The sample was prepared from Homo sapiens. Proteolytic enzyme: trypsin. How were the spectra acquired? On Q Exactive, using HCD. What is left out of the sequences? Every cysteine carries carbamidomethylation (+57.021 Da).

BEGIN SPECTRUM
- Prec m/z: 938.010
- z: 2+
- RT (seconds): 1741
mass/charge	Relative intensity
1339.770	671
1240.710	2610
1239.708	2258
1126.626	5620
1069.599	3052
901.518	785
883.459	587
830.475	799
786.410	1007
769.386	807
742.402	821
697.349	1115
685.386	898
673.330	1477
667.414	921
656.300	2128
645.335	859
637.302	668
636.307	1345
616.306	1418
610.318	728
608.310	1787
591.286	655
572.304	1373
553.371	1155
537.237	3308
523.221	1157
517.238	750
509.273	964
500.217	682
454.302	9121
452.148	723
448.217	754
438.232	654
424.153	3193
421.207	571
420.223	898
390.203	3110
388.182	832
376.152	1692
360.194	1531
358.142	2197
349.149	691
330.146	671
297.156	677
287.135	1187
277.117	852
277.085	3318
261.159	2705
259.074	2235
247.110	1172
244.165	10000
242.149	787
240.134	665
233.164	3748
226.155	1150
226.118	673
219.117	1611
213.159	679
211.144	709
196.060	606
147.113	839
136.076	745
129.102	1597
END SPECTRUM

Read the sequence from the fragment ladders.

Neutral mass 1874.005 Da (precursor m/z 938.010, 2+).

Reading the y ions from the C-terminus, with water plus a proton (19.018) as the start:
y1 147.113: +128.095 = K
y2 244.165: +97.052 = P
y4 454.302: +210.137 = a gap that may be L/I + P (this step gives no order)
y5 553.371: +99.069 = V
y6 667.414: +114.043 = N
y7 830.475: +163.061 = Y
y8 901.518: +71.043 = A
y10 1069.599: +168.081 = a gap that may be A + P (this step gives no order)
y11 1126.626: +57.027 = G
y12 1239.708: +113.082 = L/I
Spacing between the final y ion and MH+: 635.30 = a gap, not read here

b ladder, starting at 1.007 for a proton, read from the N-terminus:
b2 261.159: +260.152 = a gap that may be F + L/I (this step gives no order)
b3 390.203: +129.044 = E
b4 537.237: +147.034 = M(+15.99)
b5 636.307: +99.070 = V

The steps fix (260.152 Da)EM(ox)VLG(168.081 Da)AYNV(210.137 Da)PK, where a mass stands for residues that they leave open. Any L could be I.

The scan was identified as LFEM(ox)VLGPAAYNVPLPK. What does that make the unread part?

260.152 Da is LF, whose residues add up to 260.152.
168.081 Da is PA, whose residues add up to 168.090.
210.137 Da is PL, whose residues add up to 210.137.
Calculated mass 1874.001 Da; observed 1874.005 Da.

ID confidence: firm
Peak identities: 129.102 = y1-H2O, 136.076 = immonium Y, 147.113 = y1, 211.144 = internal-PL, 213.159 = internal-VL, 219.117 = internal-M(ox)V-CO, 226.118 = internal-GPA, 226.155 = y2-H2O, 233.164 = a2, 240.134 = internal-PAA, 244.165 = y2, 247.110 = internal-M(ox)V, 259.074 = internal-EM(ox)-H2O, 261.159 = b2, 277.085 = internal-EM(ox), 277.117 = internal-FE, 297.156 = internal-GPAA, 349.149 = internal-AYN, 358.142 = internal-EM(ox)V-H2O, 360.194 = internal-M(ox)VL, 376.152 = internal-EM(ox)V, 390.203 = b3, 424.153 = internal-FEM(ox), 448.217 = internal-AYNV, 454.302 = y4, 517.238 = internal-PAAYN, 523.221 = internal-FEM(ox)V, 537.237 = b4, 553.371 = y5, 572.304 = b5-CH4SO, 608.310 = a5, 616.306 = internal-PAAYNV, 636.307 = b5, 667.414 = y6, 830.475 = y7, 901.518 = y8, 1069.599 = y10, 1126.626 = y11, 1239.708 = y12, 1240.710 = y12 isotope